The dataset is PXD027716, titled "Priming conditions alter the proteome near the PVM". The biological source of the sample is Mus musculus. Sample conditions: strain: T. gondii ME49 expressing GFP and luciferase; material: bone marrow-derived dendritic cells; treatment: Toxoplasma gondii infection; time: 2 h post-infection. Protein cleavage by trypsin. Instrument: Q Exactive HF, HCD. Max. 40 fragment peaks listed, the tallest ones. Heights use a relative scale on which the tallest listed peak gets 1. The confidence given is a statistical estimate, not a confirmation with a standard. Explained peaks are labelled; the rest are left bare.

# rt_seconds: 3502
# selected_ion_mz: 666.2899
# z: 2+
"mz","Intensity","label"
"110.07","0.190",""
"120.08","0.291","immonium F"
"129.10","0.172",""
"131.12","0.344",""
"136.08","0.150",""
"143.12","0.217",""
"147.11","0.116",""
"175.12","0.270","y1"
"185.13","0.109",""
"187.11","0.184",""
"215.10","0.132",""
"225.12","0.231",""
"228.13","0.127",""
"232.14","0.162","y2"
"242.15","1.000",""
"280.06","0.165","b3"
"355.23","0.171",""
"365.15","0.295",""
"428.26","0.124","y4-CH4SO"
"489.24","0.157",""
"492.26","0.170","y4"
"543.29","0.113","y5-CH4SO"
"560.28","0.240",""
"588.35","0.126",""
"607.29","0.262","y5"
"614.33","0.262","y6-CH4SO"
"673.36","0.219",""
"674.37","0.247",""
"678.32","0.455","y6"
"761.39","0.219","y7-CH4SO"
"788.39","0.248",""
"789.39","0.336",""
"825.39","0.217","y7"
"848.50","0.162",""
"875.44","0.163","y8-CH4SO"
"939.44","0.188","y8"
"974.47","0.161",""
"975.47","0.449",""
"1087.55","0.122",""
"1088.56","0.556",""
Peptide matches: {"AC[Trioxidation]GLNFADLM[Oxidation]GR": "strong"}
Modifications: trioxidation on C2 and oxidation on M10 | Precursor error: +0.5 ppm | Share of listed intensity explained: 32% | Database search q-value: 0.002 | Organism: Mus musculus | Neutral mass: 1330.565 Da